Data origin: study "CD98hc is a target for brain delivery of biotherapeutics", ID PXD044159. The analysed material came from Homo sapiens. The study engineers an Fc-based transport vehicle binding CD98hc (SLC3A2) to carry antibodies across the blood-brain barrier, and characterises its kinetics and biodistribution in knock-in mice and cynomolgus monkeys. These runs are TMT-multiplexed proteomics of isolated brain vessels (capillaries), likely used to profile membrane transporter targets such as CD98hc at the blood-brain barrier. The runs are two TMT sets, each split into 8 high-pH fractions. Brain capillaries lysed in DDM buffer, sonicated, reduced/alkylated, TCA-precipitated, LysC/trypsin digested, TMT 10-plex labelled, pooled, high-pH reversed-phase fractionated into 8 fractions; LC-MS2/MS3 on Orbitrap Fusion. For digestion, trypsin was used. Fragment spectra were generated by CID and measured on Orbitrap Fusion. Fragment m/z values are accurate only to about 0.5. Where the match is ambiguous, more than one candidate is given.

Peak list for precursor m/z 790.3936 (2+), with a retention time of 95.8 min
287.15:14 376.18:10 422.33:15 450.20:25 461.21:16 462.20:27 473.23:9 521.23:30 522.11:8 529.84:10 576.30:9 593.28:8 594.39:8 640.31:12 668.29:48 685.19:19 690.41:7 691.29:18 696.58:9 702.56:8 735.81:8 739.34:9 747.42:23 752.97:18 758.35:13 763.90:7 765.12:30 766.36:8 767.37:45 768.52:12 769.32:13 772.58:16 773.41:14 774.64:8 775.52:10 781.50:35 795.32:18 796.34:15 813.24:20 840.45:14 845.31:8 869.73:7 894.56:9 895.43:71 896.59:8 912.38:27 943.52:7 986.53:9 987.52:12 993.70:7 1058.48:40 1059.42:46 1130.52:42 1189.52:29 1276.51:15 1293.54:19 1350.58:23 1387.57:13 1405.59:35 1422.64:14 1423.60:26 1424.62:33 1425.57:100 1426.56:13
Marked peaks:
ion	m/z
b1	287.15
a2	422.33
b2	450.20
b3	521.23
a4	640.31
b4	668.29
y5	685.19
a5	739.34
b5	767.37
b5 13C	768.52
precursor-H2O++	781.50
y6-H2O	795.32
y6	813.24
b6	895.43
b6 13C	896.59
y7	912.38
b7	1058.48
y8	1059.42
y9	1130.52
b8	1189.52
b9 or y10-NH3	1276.51
y10	1293.54
b10-H2O	1387.57
b10	1405.59
Interpretation: [TMT6plex]-GYAFVQYMSER - very strong, 99%
Modified residues: a TMT 6/10/11-plex tag on the N-terminus; Calculated mass: 1578.7704 Da; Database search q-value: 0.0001; Source protein: RNA-binding Raly-like protein (RALYL, Q86SE5); Location: 56-66; Organism: Homo sapiens; Observed mass: 1578.773 Da; Residues whose order the peaks leave open: S9-E10